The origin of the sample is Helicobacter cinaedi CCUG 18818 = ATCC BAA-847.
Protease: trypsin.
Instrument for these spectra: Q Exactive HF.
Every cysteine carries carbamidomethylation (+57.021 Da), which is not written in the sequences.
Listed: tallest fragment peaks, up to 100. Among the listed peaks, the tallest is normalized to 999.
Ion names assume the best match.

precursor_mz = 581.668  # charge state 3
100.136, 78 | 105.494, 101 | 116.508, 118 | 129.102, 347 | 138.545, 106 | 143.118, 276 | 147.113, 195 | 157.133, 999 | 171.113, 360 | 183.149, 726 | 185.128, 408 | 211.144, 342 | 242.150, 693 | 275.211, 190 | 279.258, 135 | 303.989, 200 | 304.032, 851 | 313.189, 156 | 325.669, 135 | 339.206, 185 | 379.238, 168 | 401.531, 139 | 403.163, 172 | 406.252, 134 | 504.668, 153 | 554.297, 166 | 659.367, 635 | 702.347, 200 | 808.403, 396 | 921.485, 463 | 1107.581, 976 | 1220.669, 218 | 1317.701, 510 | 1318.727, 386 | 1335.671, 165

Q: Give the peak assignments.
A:
- y1, 147.113
- y2, 275.211
- y3, 406.252
- y6, 808.403
- y7, 921.485
- y9, 1107.581
- y9^2+, 554.297
- y10, 1220.669
- y11^2+, 659.367
- b2, 185.128
- b3, 242.150
- y1-18, 129.102
- a2, 157.133
- int(GL-28), 143.118
- int(GL), 171.113
- int(PI-28), 183.149
- int(PI), 211.144
- int(AGLA), 313.189
- int(ICE), 403.163

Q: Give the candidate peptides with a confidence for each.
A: LAGLAPISVICEIMKK (confidence 0.99)

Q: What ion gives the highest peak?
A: m/z 157.133 is labelled a2, which refers to the first 2 residues (LA), charge 1+, minus CO.

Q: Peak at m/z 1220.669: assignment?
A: At m/z 1220.669: y10, corresponding to the last 10 residues (ISVICEIMKK), charge 1+.

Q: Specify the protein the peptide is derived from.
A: 3,4-dihydroxy-2-butanone 4-phosphate synthase (ribB, A0AAI8MLT9), residues 152 to 167.

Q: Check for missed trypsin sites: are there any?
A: It contains 1, located after K15.